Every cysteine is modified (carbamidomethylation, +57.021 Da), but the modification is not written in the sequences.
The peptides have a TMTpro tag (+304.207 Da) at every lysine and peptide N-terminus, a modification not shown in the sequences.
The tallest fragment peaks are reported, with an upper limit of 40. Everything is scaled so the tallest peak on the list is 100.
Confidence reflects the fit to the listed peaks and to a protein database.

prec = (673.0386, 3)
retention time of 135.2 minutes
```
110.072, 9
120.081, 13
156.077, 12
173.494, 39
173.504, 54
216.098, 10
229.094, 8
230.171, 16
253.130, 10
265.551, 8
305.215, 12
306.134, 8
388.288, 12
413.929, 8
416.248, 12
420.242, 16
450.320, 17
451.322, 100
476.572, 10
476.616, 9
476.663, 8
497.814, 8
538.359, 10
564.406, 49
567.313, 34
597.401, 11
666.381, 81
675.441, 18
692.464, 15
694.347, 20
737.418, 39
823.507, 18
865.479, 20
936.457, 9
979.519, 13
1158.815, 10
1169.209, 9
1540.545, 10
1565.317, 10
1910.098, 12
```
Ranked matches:
1. DFVAQNNTMQIK | 99%
Mods: only the fixed ones
Molecular formula: C76[13C]14H147N19[15N]4O26S
Calculated monoisotopic mass: 2016.0959 Da
Precursor mass error: -1.0 ppm
Explained intensity: 57%
Organism: Mus musculus
Order not fixed by the main ion series: N7-T8
Annotated peaks:
m/z 451.322: y1
m/z 564.406: y2
m/z 692.464: y3
m/z 823.507: y4
m/z 420.242: b1
m/z 567.313: b2
m/z 666.381: b3
m/z 737.418: b4
m/z 865.479: b5
m/z 979.519: b6
m/z 675.441: y3-NH3
m/z 216.098: internal NT
m/z 229.094: internal NN
m/z 120.081: Imm-F
m/z 305.215: tag ion

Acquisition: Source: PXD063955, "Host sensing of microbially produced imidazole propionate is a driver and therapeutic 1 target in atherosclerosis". Organism(s): Mus musculus. Proteolysis: trypsin. Acquisition: HCD on Orbitrap Fusion.